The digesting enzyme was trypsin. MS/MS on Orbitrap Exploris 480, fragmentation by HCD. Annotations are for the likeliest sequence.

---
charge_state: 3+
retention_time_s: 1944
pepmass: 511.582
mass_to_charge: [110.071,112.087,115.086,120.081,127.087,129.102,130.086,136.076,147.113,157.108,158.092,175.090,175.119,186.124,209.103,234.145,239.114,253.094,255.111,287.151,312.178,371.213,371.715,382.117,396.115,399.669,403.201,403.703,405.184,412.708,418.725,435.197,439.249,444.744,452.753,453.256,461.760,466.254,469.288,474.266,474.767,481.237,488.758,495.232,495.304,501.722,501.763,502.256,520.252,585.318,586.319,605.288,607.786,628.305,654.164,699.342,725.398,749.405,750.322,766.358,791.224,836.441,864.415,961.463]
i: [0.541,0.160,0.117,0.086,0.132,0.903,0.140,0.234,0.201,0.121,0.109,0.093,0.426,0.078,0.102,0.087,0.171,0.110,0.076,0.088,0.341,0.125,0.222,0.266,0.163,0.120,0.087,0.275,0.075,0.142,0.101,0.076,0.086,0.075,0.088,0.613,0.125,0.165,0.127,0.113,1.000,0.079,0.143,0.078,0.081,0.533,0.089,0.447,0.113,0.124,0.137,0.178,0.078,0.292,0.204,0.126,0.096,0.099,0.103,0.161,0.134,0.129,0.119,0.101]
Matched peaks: [(112.087, "immonium R-NH3"), (127.087, "b2-NH3^2"), (129.102, "y1-H2O"), (130.086, "y1-NH3"), (147.113, "y1"), (501.722, "y10-H2O^2"), (605.288, "y6"), (628.305, "b5"), (699.342, "b6")]
Peptide candidates: {"RIQDDATQSADNAK": 0.75, "something else": 0.25}